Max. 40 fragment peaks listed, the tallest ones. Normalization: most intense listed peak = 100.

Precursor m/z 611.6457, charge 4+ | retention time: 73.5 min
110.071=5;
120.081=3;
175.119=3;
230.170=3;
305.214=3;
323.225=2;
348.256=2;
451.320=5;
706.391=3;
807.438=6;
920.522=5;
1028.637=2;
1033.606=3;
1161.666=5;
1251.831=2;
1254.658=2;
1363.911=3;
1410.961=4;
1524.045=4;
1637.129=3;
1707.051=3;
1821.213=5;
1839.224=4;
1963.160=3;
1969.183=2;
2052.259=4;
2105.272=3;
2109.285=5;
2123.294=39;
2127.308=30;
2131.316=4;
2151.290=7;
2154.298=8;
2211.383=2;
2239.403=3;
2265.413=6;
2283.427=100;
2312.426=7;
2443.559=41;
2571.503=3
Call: [TMTpro]-K[TMTpro]LK[TMTpro]GAILTTMLVSR [probable, 90%]
Modifications: a TMTpro tag on the N-terminus, a TMTpro tag on K1 and a TMTpro tag on K3
Formula: C92[13C]21H202N22[15N]6O27S
Monoisotopic mass: 2442.5542 Da
Backbone bonds with an ion: 8 of 13
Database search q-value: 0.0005
Species: Rattus norvegicus
Residues the ladder does not order: L2-K3, G4-A5, M10-S13
Peak identities:
| m/z | ion |
|---|---|
| 2443.56 | p+ |
| 807.44 | y7+ |
| 920.52 | y8+ |
| 1161.67 | y11+ |
| 1821.21 | b9-H2O+ |
| 1410.96 | b5+ |
| 1839.22 | b9+ |
| 1524.05 | b6+ |
| 1637.13 | b7+ |
| 175.12 | y1+ |
| 1707.05 | y13+ |
| 305.21 | whole tag |
| 706.39 | y6+ |
| 1033.61 | y9+ |

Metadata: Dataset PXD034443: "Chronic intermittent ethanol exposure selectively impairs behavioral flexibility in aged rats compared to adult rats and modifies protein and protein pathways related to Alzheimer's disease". Organism of origin: Rattus norvegicus. Sample conditions: material: hippocampus; time: aged (70 weeks old at start); tmt mix: ethanol gavage and water gavage rats; fraction: 5. The proteins underwent trypsin digestion. The data come from Q Exactive HF.